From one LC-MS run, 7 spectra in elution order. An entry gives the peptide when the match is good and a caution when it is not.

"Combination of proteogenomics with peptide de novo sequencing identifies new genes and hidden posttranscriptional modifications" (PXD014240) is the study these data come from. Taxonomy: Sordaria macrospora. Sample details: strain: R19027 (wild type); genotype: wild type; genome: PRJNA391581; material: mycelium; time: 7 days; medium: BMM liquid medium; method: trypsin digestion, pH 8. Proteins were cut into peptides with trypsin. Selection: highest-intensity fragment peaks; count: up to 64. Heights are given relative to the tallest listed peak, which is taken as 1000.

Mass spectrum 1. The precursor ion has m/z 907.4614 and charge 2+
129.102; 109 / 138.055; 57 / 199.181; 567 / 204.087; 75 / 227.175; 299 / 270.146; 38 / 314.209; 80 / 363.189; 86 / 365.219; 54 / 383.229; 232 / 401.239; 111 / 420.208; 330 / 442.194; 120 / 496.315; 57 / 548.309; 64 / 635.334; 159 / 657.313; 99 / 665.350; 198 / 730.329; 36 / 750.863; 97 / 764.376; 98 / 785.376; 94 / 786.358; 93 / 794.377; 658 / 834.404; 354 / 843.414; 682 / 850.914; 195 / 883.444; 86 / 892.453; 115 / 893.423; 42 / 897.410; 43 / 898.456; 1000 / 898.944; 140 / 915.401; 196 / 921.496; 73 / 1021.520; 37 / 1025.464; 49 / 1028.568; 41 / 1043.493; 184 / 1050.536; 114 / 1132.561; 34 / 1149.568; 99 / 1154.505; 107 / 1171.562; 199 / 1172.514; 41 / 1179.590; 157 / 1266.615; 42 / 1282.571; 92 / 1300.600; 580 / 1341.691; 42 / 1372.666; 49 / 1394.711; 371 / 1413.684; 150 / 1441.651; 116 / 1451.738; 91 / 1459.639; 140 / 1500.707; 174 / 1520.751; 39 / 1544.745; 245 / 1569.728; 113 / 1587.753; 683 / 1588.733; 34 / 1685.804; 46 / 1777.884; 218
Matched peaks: p-H2O++ at 898.46 | y14 at 1587.75 | y14++ at 794.38 | y11 at 1300.60 | a2 at 199.18 | b12 at 1394.71 | b15++ at 834.40 | y4 at 420.21 | b2 at 227.18 | b4-H2O at 383.23 | b6 at 665.35 | y15++ at 850.91 | y13 at 1500.71 | y6 at 635.33 | b10 at 1179.59 | y12 at 1413.68 | p-NH3++ at 898.94 | b9 at 1050.54 | y14-H2O at 1569.73 | b4 at 401.24 | y1-H2O at 129.10 | y10 at 1149.57 | y7 at 764.38 | y13++ at 750.86 | y14-H2O++ at 785.38 | y11-H2O at 1282.57 | b13 at 1451.74 | y3 at 363.19 | b3 at 314.21 | b8 at 921.50 | y5 at 548.31 | b5-H2O at 496.32 | y8 at 893.42 | b11 at 1266.62 | b14-H2O at 1520.75 | y9 at 1021.52 | y10-NH3 at 1132.56
Sequence: IISSIEQKEESKGSEK, carrying a sodium ion in place of a proton (+21.982 Da) at an undetermined site
Estimated probability: 90%

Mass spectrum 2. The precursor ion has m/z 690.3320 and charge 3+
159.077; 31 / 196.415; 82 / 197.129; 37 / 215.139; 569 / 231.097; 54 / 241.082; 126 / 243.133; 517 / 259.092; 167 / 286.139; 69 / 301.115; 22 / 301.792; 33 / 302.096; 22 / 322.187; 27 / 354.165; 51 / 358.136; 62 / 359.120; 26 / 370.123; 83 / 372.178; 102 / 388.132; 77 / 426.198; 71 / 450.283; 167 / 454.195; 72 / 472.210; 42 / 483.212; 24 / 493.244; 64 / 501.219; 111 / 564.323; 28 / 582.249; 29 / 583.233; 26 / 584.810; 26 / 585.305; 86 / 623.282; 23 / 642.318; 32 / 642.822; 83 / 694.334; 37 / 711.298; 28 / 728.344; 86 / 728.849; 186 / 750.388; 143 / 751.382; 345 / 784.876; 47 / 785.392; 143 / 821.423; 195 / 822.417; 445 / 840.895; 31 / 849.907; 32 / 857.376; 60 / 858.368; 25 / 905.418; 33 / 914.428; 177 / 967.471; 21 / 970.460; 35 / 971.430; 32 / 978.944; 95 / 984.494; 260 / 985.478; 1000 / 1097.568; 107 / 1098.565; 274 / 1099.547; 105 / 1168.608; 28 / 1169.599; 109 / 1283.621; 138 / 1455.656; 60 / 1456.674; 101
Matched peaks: y8 at 985.48 | a2 at 215.14 | b2 at 243.13 | y7 at 822.42 | y6 at 751.38 | y9 at 1098.57 | int. EE at 259.09 | y3 at 450.28 | y11 at 1283.62 | int. EE-H2O at 241.08 | b4 at 501.22 | y10 at 1169.60 | b3 at 372.18 | y13++ at 728.34 | y10++ at 585.31 | int. LGD at 286.14 | y8++ at 493.24 | int. GDNA at 358.14 | int. EE-CO at 231.10 | b3-H2O at 354.17 | y14++ at 784.88 | y16-NH3++ at 905.42 | b9 at 971.43 | y11++ at 642.32 | y15-NH3++ at 840.90 | b4-H2O at 483.21 | int. DNA at 301.12 | y8-H2O at 967.47
Sequence: IEEELGDNAIYAGEN(deam)FRK
Estimated probability: 85%
Precursor mass error: -0.4 ppm

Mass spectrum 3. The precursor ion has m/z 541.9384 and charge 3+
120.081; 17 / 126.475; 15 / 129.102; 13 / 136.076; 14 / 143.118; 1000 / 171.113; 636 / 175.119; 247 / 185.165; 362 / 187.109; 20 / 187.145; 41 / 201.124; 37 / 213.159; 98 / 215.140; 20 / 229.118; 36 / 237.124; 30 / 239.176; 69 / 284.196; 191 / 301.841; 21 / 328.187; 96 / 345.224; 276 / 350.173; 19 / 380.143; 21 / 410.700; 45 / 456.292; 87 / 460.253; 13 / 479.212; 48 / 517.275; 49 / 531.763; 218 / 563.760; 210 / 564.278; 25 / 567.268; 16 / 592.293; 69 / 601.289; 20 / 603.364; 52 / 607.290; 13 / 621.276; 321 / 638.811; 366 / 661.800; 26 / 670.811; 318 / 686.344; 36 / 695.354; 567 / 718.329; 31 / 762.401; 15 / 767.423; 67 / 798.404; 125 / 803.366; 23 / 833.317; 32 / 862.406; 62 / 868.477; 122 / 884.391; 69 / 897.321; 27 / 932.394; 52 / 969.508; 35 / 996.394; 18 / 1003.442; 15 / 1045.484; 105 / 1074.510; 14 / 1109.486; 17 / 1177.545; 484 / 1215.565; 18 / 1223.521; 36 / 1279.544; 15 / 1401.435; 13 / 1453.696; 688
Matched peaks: a2 at 143.12 | y13 at 1453.70 | b2 at 171.11 | y11-CH4SO at 1177.55 | y12-CH4SO++ at 638.81 | int. VL-CO at 185.17 | y11++ at 621.28 | y12++ at 670.81 | y3 at 345.22 | y1 at 175.12 | y10-CH4SO++ at 531.76 | y10++ at 563.76 | b3 at 284.20 | int. VL at 213.16 | int. LVD at 328.19 | y8 at 862.41 | int. VDLE(na) at 479.21 | int. DL-CO at 201.12 | int. DL at 229.12 | y12-H2O++ at 661.80 | int. DLE(na) at 380.14 | y10-NH3 at 1109.49 | b7 at 762.40 | y5 at 607.29 | y4 at 460.25
Sequence: AVLVDLEPGTM(ox)DAVR with a sodium ion in place of a proton (+21.982 Da) (unlocalised)
Estimated probability: 90%

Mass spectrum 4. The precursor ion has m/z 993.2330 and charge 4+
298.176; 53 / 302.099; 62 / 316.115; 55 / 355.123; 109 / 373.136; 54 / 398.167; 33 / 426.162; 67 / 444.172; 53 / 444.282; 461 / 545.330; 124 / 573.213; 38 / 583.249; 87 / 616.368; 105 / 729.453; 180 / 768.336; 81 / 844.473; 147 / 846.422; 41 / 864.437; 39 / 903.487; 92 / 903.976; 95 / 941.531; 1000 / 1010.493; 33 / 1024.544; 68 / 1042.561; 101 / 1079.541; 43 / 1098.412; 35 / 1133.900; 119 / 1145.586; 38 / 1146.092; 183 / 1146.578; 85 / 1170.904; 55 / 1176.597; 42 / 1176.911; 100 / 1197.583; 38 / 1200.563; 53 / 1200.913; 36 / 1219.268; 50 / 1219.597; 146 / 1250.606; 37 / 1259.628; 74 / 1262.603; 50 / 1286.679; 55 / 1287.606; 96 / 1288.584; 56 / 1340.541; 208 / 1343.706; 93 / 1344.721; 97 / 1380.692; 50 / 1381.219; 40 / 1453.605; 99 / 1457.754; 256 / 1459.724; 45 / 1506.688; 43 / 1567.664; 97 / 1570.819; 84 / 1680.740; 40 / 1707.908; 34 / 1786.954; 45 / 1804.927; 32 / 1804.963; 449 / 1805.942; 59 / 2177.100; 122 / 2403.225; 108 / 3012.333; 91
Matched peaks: y9 at 941.53 | y4 at 444.28 | y17 at 1804.96 | y14 at 1457.75 | b12 at 1340.54 | y7 at 729.45 | y8 at 844.47 | y5 at 545.33 | b4-H2O at 355.12 | y22 at 2403.23 | y6 at 616.37 | y10 at 1042.56 | b13 at 1453.61 | y13 isotope at 1344.72 | b14 at 1567.66 | y13 at 1343.71 | b27-NH3 at 3012.33 | y15 at 1570.82 | b5-H2O at 426.16 | int. DEG at 302.10 | y12 at 1286.68 | b3 at 316.12 | b4 at 373.14 | b21++ at 1200.56 | int. PIS at 298.18 | b5 at 444.17 | y17-H2O at 1786.95 | b27-NH3++ at 1506.69 | b15 at 1680.74 | y21++ at 1145.59 | b6 at 573.21 | b10 at 1098.41 | y16 at 1707.91
Sequence: ADEGAEYD(-h2o)QHIEINLNELEPHINGPFTPDLATPISK
Estimated probability: 85%
Precursor mass error: -1.0 ppm

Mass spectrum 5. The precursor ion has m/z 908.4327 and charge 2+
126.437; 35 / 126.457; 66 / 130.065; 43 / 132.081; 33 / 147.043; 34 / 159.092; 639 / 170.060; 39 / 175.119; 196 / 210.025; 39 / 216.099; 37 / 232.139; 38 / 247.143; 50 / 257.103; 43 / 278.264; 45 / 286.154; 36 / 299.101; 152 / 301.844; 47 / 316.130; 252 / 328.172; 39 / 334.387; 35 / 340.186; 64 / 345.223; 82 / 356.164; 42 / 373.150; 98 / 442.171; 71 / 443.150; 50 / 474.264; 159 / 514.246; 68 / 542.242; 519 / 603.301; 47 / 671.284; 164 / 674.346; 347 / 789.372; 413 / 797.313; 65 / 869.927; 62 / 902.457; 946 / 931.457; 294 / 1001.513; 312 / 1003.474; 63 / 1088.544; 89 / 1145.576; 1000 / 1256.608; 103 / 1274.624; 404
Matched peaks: y11 at 1145.58 | y8 at 902.46 | immonium W at 159.09 | b4 at 542.24 | y7 at 789.37 | y12 at 1274.62 | y6 at 674.35 | y9 at 1001.51 | int. WE at 316.13 | y1 at 175.12 | b5 at 671.28 | y4 at 474.26 | y12-H2O at 1256.61 | int. WEG at 373.15 | y10 at 1088.54 | y3 at 345.22 | a4 at 514.25 | y5 at 603.30 | b3 at 356.16 | a3 at 328.17 | int. VW at 286.15
Sequence: C(pyrocam)LVWEGSVLDAEEGIR
Estimated probability: 70%

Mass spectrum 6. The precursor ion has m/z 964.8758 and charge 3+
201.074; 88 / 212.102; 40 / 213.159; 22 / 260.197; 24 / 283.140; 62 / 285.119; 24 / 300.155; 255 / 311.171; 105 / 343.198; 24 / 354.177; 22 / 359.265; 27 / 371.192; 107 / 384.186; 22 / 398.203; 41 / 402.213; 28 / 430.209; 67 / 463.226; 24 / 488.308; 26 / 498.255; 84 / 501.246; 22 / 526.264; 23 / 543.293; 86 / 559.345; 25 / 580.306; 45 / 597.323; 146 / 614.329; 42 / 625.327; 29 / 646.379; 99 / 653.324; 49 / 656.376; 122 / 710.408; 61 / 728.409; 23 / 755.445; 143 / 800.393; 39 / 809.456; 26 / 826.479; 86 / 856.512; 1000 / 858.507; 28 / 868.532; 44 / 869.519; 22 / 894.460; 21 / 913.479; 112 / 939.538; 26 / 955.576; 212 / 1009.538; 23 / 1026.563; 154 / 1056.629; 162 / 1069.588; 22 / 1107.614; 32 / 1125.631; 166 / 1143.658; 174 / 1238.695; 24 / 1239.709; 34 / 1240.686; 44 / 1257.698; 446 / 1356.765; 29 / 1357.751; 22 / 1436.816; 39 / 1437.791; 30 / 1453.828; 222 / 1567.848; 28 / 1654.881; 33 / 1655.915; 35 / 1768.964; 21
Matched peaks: y8 at 856.51 | y12 at 1257.70 | b3 at 300.16 | y14 at 1453.83 | y9 at 955.58 | y11 at 1143.66 | b11 at 1125.63 | y10 at 1056.63 | b10 at 1026.56 | int. PISAEV at 597.32 | int. PNAFIL at 656.38 | b9 at 913.48 | b4 at 371.19 | int. NPV at 311.17 | y6 at 646.38 | int. PNAFI at 543.29 | int. PISAE at 498.26 | int. PNAF at 430.21 | int. APN at 283.14 | b7 at 653.32 | y12-NH3 at 1240.69 | int. SNPV at 398.20 | int. PN at 212.10 | b8 at 800.39 | y16 at 1654.88 | b11-H2O at 1107.61 | y13 at 1356.77 | a7 at 625.33 | y3 at 359.27 | y4 at 488.31 | y5 at 559.35 | y2 at 260.20 | a4 at 343.20 | b10-NH3 at 1009.54 | int. LV at 213.16 | int. APNA at 354.18
Sequence: AEVAPNAFILVISNPVNSTVPISAEVLK
Estimated probability: 99%
Precursor mass error: +1.6 ppm

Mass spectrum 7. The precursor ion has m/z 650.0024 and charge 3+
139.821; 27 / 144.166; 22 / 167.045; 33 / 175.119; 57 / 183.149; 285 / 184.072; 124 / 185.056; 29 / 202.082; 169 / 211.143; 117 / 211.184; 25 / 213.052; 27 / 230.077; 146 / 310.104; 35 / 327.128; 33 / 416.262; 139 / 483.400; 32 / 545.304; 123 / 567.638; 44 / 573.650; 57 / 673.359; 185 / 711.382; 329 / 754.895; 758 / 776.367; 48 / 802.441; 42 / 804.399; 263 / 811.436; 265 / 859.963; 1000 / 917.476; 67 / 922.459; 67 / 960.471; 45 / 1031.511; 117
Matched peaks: none
Sequence: no peptide assigned